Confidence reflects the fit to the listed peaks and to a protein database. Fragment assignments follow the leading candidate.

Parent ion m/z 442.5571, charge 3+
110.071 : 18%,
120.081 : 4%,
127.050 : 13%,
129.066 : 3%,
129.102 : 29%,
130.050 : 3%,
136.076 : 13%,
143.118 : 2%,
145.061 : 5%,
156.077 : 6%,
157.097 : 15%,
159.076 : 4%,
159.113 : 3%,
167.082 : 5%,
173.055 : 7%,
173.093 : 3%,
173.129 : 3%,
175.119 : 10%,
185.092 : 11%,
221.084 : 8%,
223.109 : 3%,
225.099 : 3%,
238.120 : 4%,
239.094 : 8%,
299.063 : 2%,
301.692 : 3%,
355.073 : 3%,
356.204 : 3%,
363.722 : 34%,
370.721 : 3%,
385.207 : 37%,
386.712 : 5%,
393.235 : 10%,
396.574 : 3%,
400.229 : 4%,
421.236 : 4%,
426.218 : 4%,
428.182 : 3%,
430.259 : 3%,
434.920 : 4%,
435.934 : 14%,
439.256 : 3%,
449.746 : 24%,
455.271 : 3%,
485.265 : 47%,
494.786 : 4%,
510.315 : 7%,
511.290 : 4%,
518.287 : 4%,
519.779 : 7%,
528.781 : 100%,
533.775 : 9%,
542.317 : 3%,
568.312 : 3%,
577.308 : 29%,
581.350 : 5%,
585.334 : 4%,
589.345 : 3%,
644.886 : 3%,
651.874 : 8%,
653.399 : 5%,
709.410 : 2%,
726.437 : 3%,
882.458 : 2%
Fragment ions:
- int. AG, 129.07
- a2, 145.06
- int. PS-CO, 157.10
- int. SA, 159.08
- int. PS-H2O, 167.08
- b2, 173.06
- y1, 175.12
- int. PS, 185.09
- y7^2+, 363.72
- y12^3+, 385.21
- y8^2+, 421.24
- b5, 428.18
- y9^2+, 449.75
- y10^2+, 485.27
- y4-NH3, 510.32
- y11-H2O^2+, 519.78
- y11^2+, 528.78
- y12^2+, 577.31
- y5-NH3, 581.35
- y7-NH3, 709.41
- y7, 726.44
Plausible peptides: {"GDPSAGDGAAPRVR": 0.99}
Mods: none
Elemental formula: C53H88N20O20
Calculated mass: 1324.6484 Da
Mass error: +0.8 ppm
Explained intensity: 60%
Precursor neutral mass: 1324.649 Da

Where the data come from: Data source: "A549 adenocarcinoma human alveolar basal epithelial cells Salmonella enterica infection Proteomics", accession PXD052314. The study covers Escherichia coli and Homo sapiens. Was there a digestion step? No, the peptides were measured without protease treatment. Run on Orbitrap Exploris 480, fragmented with HCD.